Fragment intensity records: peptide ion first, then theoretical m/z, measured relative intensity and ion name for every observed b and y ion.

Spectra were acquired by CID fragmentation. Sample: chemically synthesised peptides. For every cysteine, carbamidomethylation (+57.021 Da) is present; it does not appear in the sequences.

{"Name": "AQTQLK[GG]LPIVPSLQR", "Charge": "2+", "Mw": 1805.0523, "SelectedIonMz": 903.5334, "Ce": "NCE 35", "productMz": [303.18, 416.26, 429.21, 455.28, 503.29, 542.29, 600.35, 689.43, 699.41, 753.46, 784.43, 803.99, 812.50, 868.01, 909.55, 994.57, 1022.64, 1107.65, 1206.72, 1264.77, 1377.86, 1503.89, 1631.95], "ab": [1, 1, 2, 1, 2, 11, 100, 2, 32, 2, 17, 5, 3, 1, 87, 1, 41, 13, 48, 16, 6, 1, 1], "ion": ["y2", "y3", "b4", "y8 2+", "y4", "b5", "y5", "y11 2+", "y6", "y12 2+", "b6", "y13 2+", "y7", "y14 2+", "y8", "b8", "y9", "b9", "b10", "y10", "y11", "b13", "b14"]}

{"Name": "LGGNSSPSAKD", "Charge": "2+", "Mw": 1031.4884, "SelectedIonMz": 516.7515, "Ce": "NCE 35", "productMz": [171.11, 228.13, 262.14, 333.18, 342.18, 403.19, 420.21, 429.21, 431.70, 450.23, 460.21, 604.29, 613.29, 691.33, 700.33, 771.36, 805.37, 862.39, 899.46, 919.41], "ab": [17, 10, 40, 26, 27, 5, 18, 17, 9, 20, 21, 100, 9, 80, 11, 43, 21, 75, 5, 80], "ion": ["b2", "b3", "y2", "y3", "b4", "y8 2+", "y4", "b5", "y9 2+", "b10 2+", "y10 2+", "y6", "b7", "y7", "b8", "b9", "y8", "y9", "b10", "y10"]}

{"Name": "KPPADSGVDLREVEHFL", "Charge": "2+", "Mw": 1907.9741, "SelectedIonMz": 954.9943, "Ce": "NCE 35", "productMz": [394.24, 416.23, 509.27, 545.27, 568.81, 579.30, 596.30, 628.84, 644.34, 653.33, 657.35, 682.86, 700.86, 747.38, 752.39, 758.38, 773.38, 793.89, 815.91, 842.42, 867.42, 889.45, 890.95, 929.48, 1042.57, 1136.61, 1157.59, 1256.66, 1265.65, 1313.68, 1364.72, 1400.72, 1493.76, 1515.74, 1586.78, 1683.83], "ab": [1, 6, 15, 2, 1, 1, 4, 3, 2, 1, 2, 2, 4, 2, 5, 2, 2, 4, 23, 44, 40, 55, 100, 5, 58, 1, 4, 3, 4, 4, 4, 34, 8, 2, 7, 12], "ion": ["b4", "y3", "b5", "y4", "b11 2+", "y9 2+", "b6", "y10 2+", "y5", "b7", "y11 2+", "b13 2+", "y12 2+", "b14 2+", "b8", "y13 2+", "y6", "y14 2+", "b15 2+", "y15 2+", "b9", "b16 2+", "y16 2+", "y7", "y8", "b11", "y9", "y10", "b12", "y11", "b13", "y12", "b14", "y13", "y14", "y15"]}

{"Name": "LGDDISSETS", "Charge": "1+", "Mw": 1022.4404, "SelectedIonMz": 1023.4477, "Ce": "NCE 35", "productMz": [401.17, 510.20, 514.25, 601.28, 623.29, 688.31, 738.32, 817.36, 910.36, 918.41], "ab": [11, 9, 25, 17, 9, 16, 2, 98, 2, 100], "ion": ["b4", "y5", "b5", "b6", "y6", "b7", "y7", "b8", "y9", "b9"]}

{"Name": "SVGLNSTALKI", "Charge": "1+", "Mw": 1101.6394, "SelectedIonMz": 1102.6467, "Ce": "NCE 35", "productMz": [357.21, 373.28, 444.32, 471.26, 545.37, 558.29, 632.40, 659.34, 730.37, 746.44, 843.46, 859.52, 916.55, 971.55, 1015.61], "ab": [6, 11, 15, 2, 33, 7, 35, 24, 20, 20, 57, 11, 100, 91, 9], "ion": ["b4", "y3", "y4", "b5", "y5", "b6", "y6", "b7", "b8", "y7", "b9", "y8", "y9", "b10", "y10"]}

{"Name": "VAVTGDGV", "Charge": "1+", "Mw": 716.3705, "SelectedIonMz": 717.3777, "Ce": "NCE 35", "productMz": [270.18, 290.13, 347.16, 371.23, 428.25, 448.20, 543.28, 547.27, 600.30, 618.31], "ab": [6, 4, 5, 19, 13, 100, 53, 54, 36, 23], "ion": ["b3", "y3", "y4", "b4", "b5", "y5", "b6", "y6", "b7", "y7"]}

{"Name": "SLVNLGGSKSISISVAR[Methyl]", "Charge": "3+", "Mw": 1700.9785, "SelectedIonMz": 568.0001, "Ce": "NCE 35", "productMz": [189.13, 201.12, 260.17, 280.18, 300.19, 323.70, 359.24, 380.24, 414.23, 423.76, 428.75, 446.27, 472.26, 487.80, 527.32, 528.81, 531.32, 559.36, 559.83, 584.34, 588.34, 628.86, 641.36, 644.88, 646.39, 672.38, 701.90, 721.91, 728.39, 751.44, 757.43, 759.47, 807.98, 846.50, 856.49, 943.52, 1056.60, 1143.64], "ab": [3, 17, 13, 6, 7, 18, 37, 7, 5, 5, 8, 99, 15, 5, 24, 37, 4, 47, 11, 2, 59, 14, 1, 17, 99, 34, 55, 8, 3, 100, 5, 6, 1, 8, 7, 17, 15, 4], "ion": ["y1", "b2", "y2", "y5 2+", "b3", "y6 2+", "y3", "y7 2+", "b4", "y8 2+", "b9 2+", "y4", "b10 2+", "y9 2+", "b5", "b11 2+", "y10 2+", "y5", "y11 2+", "b6", "y12 2+", "b13 2+", "b7", "y13 2+", "y6", "b14 2+", "y14 2+", "b15 2+", "b8", "y15 2+", "b16 2+", "y7", "y16 2+", "y8", "b9", "b10", "b11", "b12"]}

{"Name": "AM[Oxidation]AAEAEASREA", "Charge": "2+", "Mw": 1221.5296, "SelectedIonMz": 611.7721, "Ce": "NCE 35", "productMz": [219.08, 290.12, 361.15, 375.20, 431.70, 462.23, 467.22, 490.20, 502.73, 533.27, 561.23, 567.25, 576.25, 662.31, 690.28, 733.35, 761.31, 848.35, 862.39, 933.43, 1004.45], "ab": [9, 8, 8, 10, 4, 20, 3, 13, 28, 20, 14, 100, 37, 19, 13, 34, 16, 7, 22, 13, 47], "ion": ["b2", "b3", "b4", "y3", "y8 2+", "y4", "y9 2+", "b5", "b10 2+", "y5", "b6", "b11 2+", "y11 2+", "y6", "b7", "y7", "b8", "b9", "y8", "y9", "b10"]}

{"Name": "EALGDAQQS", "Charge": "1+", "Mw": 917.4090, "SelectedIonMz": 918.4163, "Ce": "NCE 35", "productMz": [362.17, 433.20, 486.22, 557.26, 605.25, 685.32, 718.34, 789.37, 813.37], "ab": [5, 7, 5, 10, 25, 55, 78, 2, 100], "ion": ["y3", "y4", "b5", "b6", "y6", "b7", "y7", "y8", "b8"]}